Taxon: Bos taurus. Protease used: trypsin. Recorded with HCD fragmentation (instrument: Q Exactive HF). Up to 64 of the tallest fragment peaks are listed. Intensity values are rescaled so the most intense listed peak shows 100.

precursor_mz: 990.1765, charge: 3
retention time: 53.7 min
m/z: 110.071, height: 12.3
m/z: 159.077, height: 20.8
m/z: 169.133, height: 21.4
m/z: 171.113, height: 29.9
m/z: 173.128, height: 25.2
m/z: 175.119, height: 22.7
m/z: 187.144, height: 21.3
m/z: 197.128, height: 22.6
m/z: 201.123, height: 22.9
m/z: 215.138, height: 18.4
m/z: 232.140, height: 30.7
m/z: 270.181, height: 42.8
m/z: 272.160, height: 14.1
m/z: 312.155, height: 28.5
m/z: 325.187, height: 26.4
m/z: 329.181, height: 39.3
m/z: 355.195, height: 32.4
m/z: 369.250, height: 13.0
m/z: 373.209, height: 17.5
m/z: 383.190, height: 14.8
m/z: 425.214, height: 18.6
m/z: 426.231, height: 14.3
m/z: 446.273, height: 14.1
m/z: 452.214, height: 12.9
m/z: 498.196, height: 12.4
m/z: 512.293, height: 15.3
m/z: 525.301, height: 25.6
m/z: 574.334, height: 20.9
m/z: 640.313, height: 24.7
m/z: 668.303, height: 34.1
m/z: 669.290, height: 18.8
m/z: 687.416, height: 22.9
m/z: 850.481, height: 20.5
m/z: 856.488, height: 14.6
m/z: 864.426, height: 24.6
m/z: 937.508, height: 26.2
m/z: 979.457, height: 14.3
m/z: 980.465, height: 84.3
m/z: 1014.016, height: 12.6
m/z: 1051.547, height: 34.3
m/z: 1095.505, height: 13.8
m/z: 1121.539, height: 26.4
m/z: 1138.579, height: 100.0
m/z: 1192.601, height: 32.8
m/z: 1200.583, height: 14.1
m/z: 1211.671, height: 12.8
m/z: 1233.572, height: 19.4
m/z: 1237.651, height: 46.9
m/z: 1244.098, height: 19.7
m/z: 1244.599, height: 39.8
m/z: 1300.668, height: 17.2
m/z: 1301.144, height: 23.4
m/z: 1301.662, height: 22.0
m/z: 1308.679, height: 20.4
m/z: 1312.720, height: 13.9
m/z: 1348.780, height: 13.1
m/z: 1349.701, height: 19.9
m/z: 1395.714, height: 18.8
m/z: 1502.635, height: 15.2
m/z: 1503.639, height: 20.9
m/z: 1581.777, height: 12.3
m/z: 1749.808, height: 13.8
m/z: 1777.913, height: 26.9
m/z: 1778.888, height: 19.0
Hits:
* VAVVLSGC[Carbamidomethyl]GVYDGTELHEASSILVHLSR (strong)
Mods: carbamidomethylation on C8
Formula: C129H210N36O42S
Calculated monoisotopic mass: 2967.5124 Da
Share of listed intensity explained: 15%
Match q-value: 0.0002
Precursor neutral mass: 2967.508 Da
Order taken from the database: V1-A2, G7-V10, Y11-H17, E18-V24, H25-S27
Peak identities: 175.119 -> y1; 512.293 -> y4; 1211.671 -> y11; 1014.016 -> y18++; 1200.583 -> y22++; 1244.098 -> y23++; 171.113 -> b2; 270.181 -> b3; 369.250 -> b4; 110.071 -> imm H; 1244.599 -> y23++ M+1